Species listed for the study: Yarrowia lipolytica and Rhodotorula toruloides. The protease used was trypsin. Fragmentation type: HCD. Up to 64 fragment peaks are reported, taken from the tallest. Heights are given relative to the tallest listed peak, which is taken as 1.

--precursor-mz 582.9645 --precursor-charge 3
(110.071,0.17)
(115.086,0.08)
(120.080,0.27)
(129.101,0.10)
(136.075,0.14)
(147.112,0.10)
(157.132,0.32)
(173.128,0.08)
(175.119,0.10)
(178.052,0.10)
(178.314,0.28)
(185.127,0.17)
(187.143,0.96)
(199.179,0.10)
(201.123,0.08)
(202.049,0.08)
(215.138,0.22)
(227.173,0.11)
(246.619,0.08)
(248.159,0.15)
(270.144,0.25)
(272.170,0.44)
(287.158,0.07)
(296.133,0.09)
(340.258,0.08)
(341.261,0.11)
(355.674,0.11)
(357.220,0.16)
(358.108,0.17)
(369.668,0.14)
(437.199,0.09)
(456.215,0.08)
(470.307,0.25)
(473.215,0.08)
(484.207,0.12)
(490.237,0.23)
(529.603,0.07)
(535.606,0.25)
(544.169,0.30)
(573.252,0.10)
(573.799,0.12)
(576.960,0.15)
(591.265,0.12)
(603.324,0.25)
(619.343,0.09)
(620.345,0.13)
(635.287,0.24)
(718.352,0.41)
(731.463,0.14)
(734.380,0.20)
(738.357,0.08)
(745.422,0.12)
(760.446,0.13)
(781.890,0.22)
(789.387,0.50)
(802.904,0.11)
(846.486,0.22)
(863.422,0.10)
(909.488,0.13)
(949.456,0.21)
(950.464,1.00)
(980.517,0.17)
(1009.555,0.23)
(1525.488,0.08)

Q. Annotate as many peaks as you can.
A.
147.112,y(1)
248.159,y(2)
731.463,y(7)
846.486,y(8)
1009.555,y(9)
734.380,y(13)^2+
802.904,y(14)^2+
535.606,y(14)^3+
591.265,b(6)
296.133,b(6)^2+
369.668,b(7)^2+
129.101,y(1)-18
573.252,b(6)-18
635.287,b(12)-18^2+
115.086,a(2)
576.960,prec-18^3+
110.071,H immonium
120.080,F immonium
136.075,Y immonium

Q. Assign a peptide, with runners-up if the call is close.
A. {"AAHSSHFYDGLTLVTK": "near certain"}